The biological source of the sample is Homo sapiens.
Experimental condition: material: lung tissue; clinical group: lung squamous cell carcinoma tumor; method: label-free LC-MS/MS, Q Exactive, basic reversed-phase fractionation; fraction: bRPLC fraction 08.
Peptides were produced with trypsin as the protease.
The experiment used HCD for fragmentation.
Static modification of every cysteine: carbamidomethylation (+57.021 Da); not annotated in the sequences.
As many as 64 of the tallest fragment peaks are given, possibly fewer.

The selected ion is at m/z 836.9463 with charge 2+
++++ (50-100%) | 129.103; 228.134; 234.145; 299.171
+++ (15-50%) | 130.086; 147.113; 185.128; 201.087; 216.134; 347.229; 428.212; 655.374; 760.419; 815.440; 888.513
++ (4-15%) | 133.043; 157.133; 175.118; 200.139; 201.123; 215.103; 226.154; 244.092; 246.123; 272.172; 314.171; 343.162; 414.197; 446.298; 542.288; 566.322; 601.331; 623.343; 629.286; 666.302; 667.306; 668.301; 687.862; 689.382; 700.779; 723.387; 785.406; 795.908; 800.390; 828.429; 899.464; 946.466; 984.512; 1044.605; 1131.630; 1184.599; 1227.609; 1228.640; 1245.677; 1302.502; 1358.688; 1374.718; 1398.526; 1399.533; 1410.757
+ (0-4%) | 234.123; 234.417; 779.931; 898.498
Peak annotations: y1 = 147.113 | y2 = 234.145 | y3 = 347.229 | y4 = 446.298 | y6 = 689.382 | y7 = 760.419 | y8 = 888.513 | y10 = 1044.605 | y11 = 1131.630 | y11²⁺ = 566.322 | y12 = 1245.677 | y12²⁺ = 623.343 | y13 = 1374.718 | y13²⁺ = 687.862 | y14²⁺ = 723.387 | y15²⁺ = 779.931 | b2 = 228.134 | b3 = 299.171 | b4 = 428.212 | b6 = 629.286 | b10 = 984.512 | y1-H2O = 129.103 | y1-NH3 = 130.086 | y2-H2O = 216.134 | b7-H2O = 668.301 | a2 = 200.139 | parent-NH3²⁺ = 828.429 | int(LA-CO) = 157.133 | int(LA) = 185.128 | int(AE) = 201.087 | int(IS) = 201.123 | int(EN) = 244.092 | int(LAE) = 314.171 | int(NEV) = 343.162 | int(ANEV) = 414.197
Rank 1: [Carbamyl]-ALAENSGVKANEVISK (99%)
Mods: carbamylation on the N-terminus
Matched intensity: 77%
Species: Homo sapiens
Order not shown by the fragments: G7-V8, N11-E12